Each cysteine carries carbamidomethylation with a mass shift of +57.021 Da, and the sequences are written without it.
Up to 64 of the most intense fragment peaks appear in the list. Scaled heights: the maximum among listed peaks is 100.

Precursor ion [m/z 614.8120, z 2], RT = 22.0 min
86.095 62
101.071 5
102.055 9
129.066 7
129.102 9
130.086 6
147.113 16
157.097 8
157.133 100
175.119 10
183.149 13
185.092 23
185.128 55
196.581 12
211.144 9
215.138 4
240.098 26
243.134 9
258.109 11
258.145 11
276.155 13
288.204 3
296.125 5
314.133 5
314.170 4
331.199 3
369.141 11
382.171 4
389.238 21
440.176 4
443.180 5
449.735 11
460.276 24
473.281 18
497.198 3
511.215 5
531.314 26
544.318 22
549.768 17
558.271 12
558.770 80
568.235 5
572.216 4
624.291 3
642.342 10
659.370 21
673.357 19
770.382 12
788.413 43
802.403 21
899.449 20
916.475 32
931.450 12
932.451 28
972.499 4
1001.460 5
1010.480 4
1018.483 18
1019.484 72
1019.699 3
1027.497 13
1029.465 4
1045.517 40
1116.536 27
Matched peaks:
mz,ion
86.095,imm L/I
101.071,imm Q
102.055,imm E
175.119,y(1)
183.149,a(2)
211.144,b(2)
288.204,y(2)
473.281,y(4)
544.318,y(5)
558.271,y(10)++
673.357,y(6)
802.403,y(7)
931.450,y(8)
1001.460,y(9)-NH3
1018.483,y(9)
Call: IPSEEEAGQIR (confident)
Modifications: none; Formula: C51H85N15O20; Theoretical neutral mass: 1227.6095 Da; Bond coverage: 9 of 10; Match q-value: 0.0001; Source protein: ubiquitinyl hydrolase 1 (SMACR_02643, A0A8S9A397); Residues: 1003-1013; Protein's organism: Sordaria macrospora; Stretches of unproven order: G8-Q9
Another precursor seems to contribute: ALEQEQAALEK, charge 2, m/z 615.32; its peaks: y(1) 147.113, b(2) 185.128, y(2) 276.155, b(3) 314.170, y(3) 389.238, y(4) 460.276, y(5) 531.314, y(6) 659.370, y(7) 788.413, y(8) 916.475, y(9) 1045.517

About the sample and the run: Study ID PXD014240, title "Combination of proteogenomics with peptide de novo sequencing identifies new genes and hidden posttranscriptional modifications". Sample source (organism): Sordaria macrospora. The proteins were cleaved with trypsin.